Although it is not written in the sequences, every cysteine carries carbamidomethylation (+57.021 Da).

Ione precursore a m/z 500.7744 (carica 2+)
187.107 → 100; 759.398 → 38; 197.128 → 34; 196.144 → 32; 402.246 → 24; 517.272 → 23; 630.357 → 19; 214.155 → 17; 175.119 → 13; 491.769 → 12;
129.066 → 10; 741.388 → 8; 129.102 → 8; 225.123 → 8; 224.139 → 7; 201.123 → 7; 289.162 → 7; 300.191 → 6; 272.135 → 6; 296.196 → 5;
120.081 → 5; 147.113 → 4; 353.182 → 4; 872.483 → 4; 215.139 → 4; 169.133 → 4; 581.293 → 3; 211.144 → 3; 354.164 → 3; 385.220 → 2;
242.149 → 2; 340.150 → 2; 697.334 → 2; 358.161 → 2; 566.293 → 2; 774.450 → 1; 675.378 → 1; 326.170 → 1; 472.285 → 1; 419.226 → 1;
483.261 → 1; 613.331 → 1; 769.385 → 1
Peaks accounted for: 175.119 is y1 | 289.162 is y2 | 402.246 is y3 | 517.272 is y4 | 630.357 is y5 | 759.398 is y6 | 872.483 is y7 | 242.149 is b2 | 272.135 is y2-NH3 | 385.220 is y3-NH3 | 613.331 is y5-NH3 | 741.388 is y6-H2O | 224.139 is b2-H2O | 225.123 is b2-NH3 | 353.182 is b3-H2O | 354.164 is b3-NH3 | 581.293 is b5-H2O | 214.155 is a2 | 491.769 is p-H2O++ | 340.150 is int(ELD-H2O) | 358.161 is int(ELD)
Assignment: QIELDLNR, near certain
Mods: none | Calculated monoisotopic mass: 999.5349 Da | Intensity explained: 47% | Cleavages seen: 7 of 7 | Neutral mass: 999.534 Da | Residues whose order the peaks leave open: none

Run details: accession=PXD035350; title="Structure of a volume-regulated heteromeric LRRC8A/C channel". The study covers Homo sapiens and Mus musculus. The enzyme used for digestion was trypsin. The measurements were made on Orbitrap Exploris 480.